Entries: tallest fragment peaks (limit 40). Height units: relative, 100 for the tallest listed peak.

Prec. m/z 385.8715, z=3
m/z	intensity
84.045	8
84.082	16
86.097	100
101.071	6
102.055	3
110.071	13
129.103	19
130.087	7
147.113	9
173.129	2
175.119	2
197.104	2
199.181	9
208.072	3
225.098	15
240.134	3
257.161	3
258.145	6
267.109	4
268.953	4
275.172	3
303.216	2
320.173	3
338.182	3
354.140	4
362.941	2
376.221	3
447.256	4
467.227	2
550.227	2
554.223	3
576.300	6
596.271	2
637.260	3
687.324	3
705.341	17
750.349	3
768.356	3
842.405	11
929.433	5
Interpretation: ILSHEEATQK, 99%
Calculated monoisotopic mass: 1154.5932 Da
Error: -0.4 ppm
Matched intensity: 89%
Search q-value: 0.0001
Source protein: PDZ domain-containing protein (A0A3Q0KF90)
Residues: 149-158
Precursor neutral mass: 1154.593 Da
Order not fixed by the main ion series: none
Marked peaks:
84.045 → imm. E-18
84.082 → imm. K-17
86.097 → imm. L/I
101.071 → imm. Q
102.055 → imm. E
110.071 → imm. H
129.103 → y1-18
130.087 → y1-17
147.113 → y1
197.104 → int SH-28
199.181 → a2
225.098 → int SH
257.161 → y2-18
258.145 → y2-17
267.109 → int HE
275.172 → y2
320.173 → int LSH-18
338.182 → int LSH
354.140 → int SHE
376.221 → y3
447.256 → y4
467.227 → int LSHE
576.300 → y5
687.324 → y6-18
705.341 → y6
842.405 → y7
929.433 → y8

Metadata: In terms of species, the sample is from Schistosoma mansoni. Sample conditions: material: esophageal fragment; time: adult, 45 days after mouse infection. Digest: trypsin.